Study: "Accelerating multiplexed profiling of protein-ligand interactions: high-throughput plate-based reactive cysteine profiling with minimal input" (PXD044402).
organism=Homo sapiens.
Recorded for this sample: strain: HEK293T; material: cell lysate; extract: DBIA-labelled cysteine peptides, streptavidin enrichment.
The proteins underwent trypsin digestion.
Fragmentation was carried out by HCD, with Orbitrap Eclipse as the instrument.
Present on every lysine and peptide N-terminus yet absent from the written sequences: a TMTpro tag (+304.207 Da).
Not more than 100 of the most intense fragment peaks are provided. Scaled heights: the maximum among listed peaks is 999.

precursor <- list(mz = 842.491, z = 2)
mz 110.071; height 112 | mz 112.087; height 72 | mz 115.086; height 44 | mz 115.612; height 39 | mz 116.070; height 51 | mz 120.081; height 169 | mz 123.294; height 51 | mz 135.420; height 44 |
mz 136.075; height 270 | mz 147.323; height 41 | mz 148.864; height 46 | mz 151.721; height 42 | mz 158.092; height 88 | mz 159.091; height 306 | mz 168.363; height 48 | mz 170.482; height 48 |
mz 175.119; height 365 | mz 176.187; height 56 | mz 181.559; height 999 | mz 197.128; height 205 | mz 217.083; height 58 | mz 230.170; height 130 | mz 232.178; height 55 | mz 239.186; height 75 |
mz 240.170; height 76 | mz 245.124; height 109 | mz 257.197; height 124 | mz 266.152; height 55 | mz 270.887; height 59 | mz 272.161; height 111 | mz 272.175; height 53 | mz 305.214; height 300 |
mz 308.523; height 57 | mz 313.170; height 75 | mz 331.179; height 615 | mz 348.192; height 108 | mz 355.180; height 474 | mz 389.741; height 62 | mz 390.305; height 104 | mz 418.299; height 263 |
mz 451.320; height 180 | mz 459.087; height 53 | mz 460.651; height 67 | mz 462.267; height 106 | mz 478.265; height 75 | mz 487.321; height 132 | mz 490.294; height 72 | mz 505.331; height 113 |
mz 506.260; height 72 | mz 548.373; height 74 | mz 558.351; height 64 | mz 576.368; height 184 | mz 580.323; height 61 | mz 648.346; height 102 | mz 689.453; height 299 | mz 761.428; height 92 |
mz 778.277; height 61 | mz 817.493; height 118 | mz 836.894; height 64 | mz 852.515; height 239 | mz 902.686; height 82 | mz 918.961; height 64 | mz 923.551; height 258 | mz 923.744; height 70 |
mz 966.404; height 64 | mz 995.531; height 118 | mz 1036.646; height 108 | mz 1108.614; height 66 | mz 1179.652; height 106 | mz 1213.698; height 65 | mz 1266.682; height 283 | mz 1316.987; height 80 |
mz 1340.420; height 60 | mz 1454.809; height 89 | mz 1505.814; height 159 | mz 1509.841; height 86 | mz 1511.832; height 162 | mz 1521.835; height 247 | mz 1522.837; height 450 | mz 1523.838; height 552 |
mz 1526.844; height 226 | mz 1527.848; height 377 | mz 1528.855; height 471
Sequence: LSALYALWSLSR
Certainty: 99%
Modified residues: only the fixed ones
Calculated mass: 1682.9680 Da
Matched intensity: 34%
Backbone bonds with an ion: 9 of 11
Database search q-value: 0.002
Observed mass: 1682.967 Da
Order taken from the database: S9-S11
Assignments: {"R-NH3 immonium": 112.087, "Y immonium": 136.075, "y1-NH3": 158.092, "W immonium": 159.091, "y1": 175.119, "y2-NH3": 245.124, "int SAL": 272.161, "tag ion": 305.214, "int ALY": 348.192, "a1": 390.305, "b1": 418.299, "y4": 462.267, "b2-H2O": 487.321, "b2": 505.331, "a3": 548.373, "b3": 576.368, "y5": 648.346, "b4": 689.453, "y6": 761.428, "b5": 852.515, "b6": 923.551, "y8": 995.531, "y9": 1108.614, "y10": 1179.652, "y11": 1266.682}